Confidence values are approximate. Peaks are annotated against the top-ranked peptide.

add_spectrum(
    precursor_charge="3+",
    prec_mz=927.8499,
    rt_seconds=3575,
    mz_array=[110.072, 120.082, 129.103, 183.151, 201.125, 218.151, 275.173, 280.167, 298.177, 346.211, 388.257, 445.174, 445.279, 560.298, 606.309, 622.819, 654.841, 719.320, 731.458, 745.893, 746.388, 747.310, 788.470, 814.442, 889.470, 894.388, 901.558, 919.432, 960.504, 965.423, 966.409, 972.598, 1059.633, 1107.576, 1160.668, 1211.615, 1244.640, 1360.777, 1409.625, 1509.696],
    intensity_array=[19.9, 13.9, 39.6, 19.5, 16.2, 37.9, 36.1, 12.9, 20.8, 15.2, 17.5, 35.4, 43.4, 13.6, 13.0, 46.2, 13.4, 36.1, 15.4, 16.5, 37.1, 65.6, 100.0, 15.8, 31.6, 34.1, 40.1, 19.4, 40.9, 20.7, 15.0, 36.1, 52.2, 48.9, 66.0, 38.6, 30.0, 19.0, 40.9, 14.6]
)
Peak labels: immonium F 120.082, y(1)-H2O 129.103, y(2)-NH3 201.125, y(2) 218.151, y(3) 275.173, internal SPI-H2O 280.167, internal SPI 298.177, y(4) 388.257, b(10)(2+) 606.309, b(11)(2+) 654.841, y(7) 731.458, b(13)-H2O(2+) 745.893, b(13)-NH3(2+) 746.388, y(8) 788.470, b(7) 814.442, y(9) 901.558, y(10) 972.598, y(11) 1059.633, y(12) 1160.668, b(10) 1211.615, y(14) 1360.777
Proposed peptides:
#1 KSKENNIFYSPISITSALGMVLLGAK, probability 0.99
Mods: none
Molecular formula: C126H209N31O37S
Theoretical neutral mass: 2780.5146 Da
Precursor mass error: +4.8 ppm
Intensity explained: 53%
Precursor neutral mass: 2780.528 Da
Stretches of unproven order: K1-I7, F8-S10, S13-I14, M20-L22, A25-K26

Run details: Material from Homo sapiens was analysed. Enzyme: trypsin. The technique used to fragment the peptides was HCD.